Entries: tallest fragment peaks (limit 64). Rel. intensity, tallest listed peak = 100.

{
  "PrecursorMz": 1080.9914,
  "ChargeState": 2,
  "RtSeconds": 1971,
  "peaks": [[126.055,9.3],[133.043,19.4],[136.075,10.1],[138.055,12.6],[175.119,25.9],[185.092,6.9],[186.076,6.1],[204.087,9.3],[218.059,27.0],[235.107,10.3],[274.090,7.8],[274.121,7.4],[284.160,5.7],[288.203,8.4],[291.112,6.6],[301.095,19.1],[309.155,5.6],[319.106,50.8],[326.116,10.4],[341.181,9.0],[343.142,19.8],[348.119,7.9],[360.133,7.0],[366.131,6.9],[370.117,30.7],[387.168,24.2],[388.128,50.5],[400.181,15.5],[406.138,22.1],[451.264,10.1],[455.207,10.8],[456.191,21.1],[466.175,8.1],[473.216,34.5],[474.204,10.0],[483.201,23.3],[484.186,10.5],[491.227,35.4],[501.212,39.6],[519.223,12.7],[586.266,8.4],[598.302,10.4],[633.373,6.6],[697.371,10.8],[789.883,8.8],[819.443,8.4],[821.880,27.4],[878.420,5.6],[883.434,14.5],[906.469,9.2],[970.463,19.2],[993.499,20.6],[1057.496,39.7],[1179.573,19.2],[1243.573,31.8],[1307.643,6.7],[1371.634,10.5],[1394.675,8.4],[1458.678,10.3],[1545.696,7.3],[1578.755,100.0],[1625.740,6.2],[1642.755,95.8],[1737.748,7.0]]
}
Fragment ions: {"133.043": "a1", "136.075": "imm Y", "175.119": "y1", "185.092": "int(PS)", "218.059": "b2", "288.203": "y2", "291.112": "a3", "301.095": "b3-H2O", "319.106": "b3", "388.128": "b4-H2O", "400.181": "int(PSSQ)", "406.138": "b4", "451.264": "y3", "491.227": "a5", "501.212": "b5-H2O", "519.223": "b5", "598.302": "y4", "633.373": "y5-CH4SO", "697.371": "y5", "789.883": "y14-CH4SO 2+", "821.880": "y14 2+", "878.420": "y15 2+", "883.434": "y7", "906.469": "y8-CH4SO", "970.463": "y8", "993.499": "y9-CH4SO", "1057.496": "y9", "1179.573": "y10-CH4SO", "1243.573": "y10", "1307.643": "y11-CH4SO", "1371.634": "y11", "1394.675": "y12-CH4SO", "1458.678": "y12", "1545.696": "y13", "1578.755": "y14-CH4SO", "1642.755": "y14"}
Potential peptides:
1. C[Carbamidomethyl]GTSLPSSQWSSGEVM[Oxidation]YLR - 99%
PTMs: carbamidomethylation on C1 and oxidation on M16; Monoisotopic mass: 2159.9616 Da; Precursor mass error: +3.1 ppm; Bonds covered: 16 of 18; Precursor neutral mass: 2159.968 Da; Residues the ladder does not order: C1-G2, G13-E14

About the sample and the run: Sample source (organism): Homo sapiens. Sample conditions: material: urine; clinical group: healthy; extract: protein fraction (ultrafiltration retentate, digested); fraction: fraction 3-5; method: LC-MS/MS, Q Exactive. Spectra were acquired by HCD fragmentation.